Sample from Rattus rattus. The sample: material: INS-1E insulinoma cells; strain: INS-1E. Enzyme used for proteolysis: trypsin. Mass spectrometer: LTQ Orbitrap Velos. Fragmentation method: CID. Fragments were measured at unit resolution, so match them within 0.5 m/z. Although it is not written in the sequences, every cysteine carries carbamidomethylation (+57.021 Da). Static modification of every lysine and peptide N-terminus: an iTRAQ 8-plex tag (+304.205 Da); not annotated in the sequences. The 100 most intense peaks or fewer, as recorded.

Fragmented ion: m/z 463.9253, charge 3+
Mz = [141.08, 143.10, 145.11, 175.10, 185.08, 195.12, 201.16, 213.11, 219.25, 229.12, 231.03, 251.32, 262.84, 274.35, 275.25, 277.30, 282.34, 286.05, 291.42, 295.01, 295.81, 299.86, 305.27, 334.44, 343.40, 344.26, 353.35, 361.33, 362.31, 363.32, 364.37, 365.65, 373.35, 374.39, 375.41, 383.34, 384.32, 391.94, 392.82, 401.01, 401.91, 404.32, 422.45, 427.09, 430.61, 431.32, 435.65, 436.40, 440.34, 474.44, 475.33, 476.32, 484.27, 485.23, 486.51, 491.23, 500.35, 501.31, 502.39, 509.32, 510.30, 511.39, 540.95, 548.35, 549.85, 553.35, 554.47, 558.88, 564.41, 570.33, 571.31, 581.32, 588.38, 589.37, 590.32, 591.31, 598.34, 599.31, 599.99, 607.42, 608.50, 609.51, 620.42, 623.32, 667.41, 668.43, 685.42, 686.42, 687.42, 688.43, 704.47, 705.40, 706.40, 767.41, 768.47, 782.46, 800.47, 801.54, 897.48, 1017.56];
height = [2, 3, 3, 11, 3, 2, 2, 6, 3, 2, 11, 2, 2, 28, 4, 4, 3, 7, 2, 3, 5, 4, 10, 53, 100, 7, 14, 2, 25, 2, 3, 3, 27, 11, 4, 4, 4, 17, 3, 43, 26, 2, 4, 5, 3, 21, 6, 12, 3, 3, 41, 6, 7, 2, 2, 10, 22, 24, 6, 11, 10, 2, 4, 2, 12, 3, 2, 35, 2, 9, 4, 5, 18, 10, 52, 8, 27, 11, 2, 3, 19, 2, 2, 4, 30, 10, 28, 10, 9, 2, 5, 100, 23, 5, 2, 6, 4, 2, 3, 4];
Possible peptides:
- GLDDPSQVVR, probability 99%
PTMs: only the fixed ones
Precursor error: -1.9 ppm
Bonds covered: 9 of 9
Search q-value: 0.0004
Residues the ladder does not order: none
Peak assignments: 175.10 (y1) | 274.35 (y2) | 334.44 (y6-H2O^2+ or a1) | 343.40 (y6^2+) | 353.35 (b4^2+) | 362.31 (b1) | 363.32 (b1 iso1) | 373.35 (y3) | 401.01 (y7^2+) | 436.40 (b6-H2O^2+) | 475.33 (b2) | 476.32 (b2 iso1) | 484.27 (y4-NH3) | 485.23 (y4-NH3 iso1) | 500.35 (b7-H2O^2+) | 501.31 (y4) | 502.39 (y4 iso1) | 509.32 (b7^2+) | 549.85 (b8-H2O^2+) | 558.88 (b8^2+) | 570.33 (y5-H2O) | 588.38 (y5) | 590.32 (b3) | 591.31 (b3 iso1) | 608.50 (b9^2+) | 685.42 (y6) | 686.42 (y6 iso1) | 705.40 (b4) | 706.40 (b4 iso1) | 800.47 (y7) | 801.54 (y7 iso1) | 1017.56 (b7)